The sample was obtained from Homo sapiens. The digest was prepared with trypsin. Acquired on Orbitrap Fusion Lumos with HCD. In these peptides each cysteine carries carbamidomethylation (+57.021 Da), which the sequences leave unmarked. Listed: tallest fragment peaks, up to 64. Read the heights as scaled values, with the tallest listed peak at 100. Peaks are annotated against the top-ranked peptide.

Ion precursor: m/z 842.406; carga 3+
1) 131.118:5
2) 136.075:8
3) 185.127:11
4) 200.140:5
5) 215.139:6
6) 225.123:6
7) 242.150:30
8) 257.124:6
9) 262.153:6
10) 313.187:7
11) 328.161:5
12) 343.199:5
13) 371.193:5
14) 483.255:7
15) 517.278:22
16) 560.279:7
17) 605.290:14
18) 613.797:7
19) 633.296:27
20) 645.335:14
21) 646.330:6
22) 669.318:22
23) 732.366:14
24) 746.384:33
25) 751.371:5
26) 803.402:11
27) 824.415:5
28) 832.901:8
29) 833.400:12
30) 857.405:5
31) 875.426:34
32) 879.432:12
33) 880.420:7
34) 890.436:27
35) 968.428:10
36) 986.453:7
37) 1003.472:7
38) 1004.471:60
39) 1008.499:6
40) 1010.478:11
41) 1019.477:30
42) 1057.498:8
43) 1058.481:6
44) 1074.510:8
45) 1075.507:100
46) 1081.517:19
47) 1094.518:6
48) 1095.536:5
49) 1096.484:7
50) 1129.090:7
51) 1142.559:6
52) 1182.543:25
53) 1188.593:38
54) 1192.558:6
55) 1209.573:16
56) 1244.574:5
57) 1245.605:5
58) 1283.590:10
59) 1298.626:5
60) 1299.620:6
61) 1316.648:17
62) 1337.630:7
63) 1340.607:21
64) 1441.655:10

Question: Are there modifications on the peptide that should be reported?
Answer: Yes: a heavy SILAC label on K5 and a heavy SILAC label on R21.

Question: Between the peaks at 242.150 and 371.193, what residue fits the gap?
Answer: It works out to 129.043, which fits glutamate (E) (residue mass 129.043).

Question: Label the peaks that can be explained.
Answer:
185.127,y1
313.187,y2
517.278,y4
645.335,y5
746.384,y6
875.426,y7
1004.471,y8
1075.507,y9
1188.593,y10
1316.648,y11
242.150,b2
371.193,b3
751.371,b6
879.432,b7
1010.478,b8
1081.517,b9
1209.573,b10
605.290,b10++
1337.630,b11
669.318,b11++
986.453,y8-H2O
1057.498,y9-H2O
1058.481,y9-NH3
1298.626,y11-H2O
1299.620,y11-NH3
225.123,b2-NH3
343.199,a3
257.124,internal QQ
328.161,internal AQQ

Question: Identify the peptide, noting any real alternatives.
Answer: LQEDK(+8.01)EQMAQQLAEETQGFQR(+10.01)
P(correct): 99%
Next best: none

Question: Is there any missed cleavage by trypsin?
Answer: Zero missed sites.

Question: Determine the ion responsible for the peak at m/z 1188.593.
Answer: The signal at m/z 1188.593 corresponds to y10, namely the last 10 residues (LAEETQGFQR), charge 1+.

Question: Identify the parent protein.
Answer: Plectin (PLEC, Q15149), residues 2483 to 2503.

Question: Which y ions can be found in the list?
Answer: y1, y2, y4, y5, y6, y7, y8, y9, y10 and y11.